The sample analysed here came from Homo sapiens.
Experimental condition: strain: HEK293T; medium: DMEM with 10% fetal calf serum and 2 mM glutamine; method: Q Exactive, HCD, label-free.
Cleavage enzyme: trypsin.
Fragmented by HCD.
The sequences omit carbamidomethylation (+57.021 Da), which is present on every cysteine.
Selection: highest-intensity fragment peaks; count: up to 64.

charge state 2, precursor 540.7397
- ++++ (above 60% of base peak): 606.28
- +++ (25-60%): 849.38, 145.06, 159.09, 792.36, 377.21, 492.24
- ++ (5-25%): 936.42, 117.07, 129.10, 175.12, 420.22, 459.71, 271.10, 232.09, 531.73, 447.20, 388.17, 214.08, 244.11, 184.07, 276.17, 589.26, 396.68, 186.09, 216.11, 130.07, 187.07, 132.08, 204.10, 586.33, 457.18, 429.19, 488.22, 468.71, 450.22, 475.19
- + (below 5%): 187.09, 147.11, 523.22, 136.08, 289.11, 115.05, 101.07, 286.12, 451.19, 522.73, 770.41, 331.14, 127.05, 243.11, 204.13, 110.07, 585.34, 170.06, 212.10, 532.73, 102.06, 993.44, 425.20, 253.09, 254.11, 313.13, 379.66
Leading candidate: SGSGWNDTTR - 0.99
Precursor error: +1.5 ppm | Bond coverage: 9 of 9 | Order not fixed by the main ion series: none
Assignments: 606.28 -> y5, 849.38 -> y7, 145.06 -> b2, 159.09 -> imm. W, 792.36 -> y6, 377.21 -> y3, 492.24 -> y4, 936.42 -> y8, 117.07 -> a2, 175.12 -> y1, 459.71 -> y8-H2O^2, 271.10 -> b4-H2O, 232.09 -> b3, 531.73 -> precursor-H2O^2, 447.20 -> a5, 388.17 -> y6-NH3^2, 214.08 -> b3-H2O, 244.11 -> internal GW, 276.17 -> y2, 589.26 -> y5-NH3, 396.68 -> y6^2, 216.11 -> internal GW-CO, 204.10 -> a3, 457.18 -> b5-H2O, 488.22 -> y9-H2O^2, 468.71 -> y8^2, 475.19 -> b5, 289.11 -> b4, 331.14 -> internal SGW, 127.05 -> b2-H2O, 993.44 -> y9, 425.20 -> y7^2, 313.13 -> internal SGW-H2O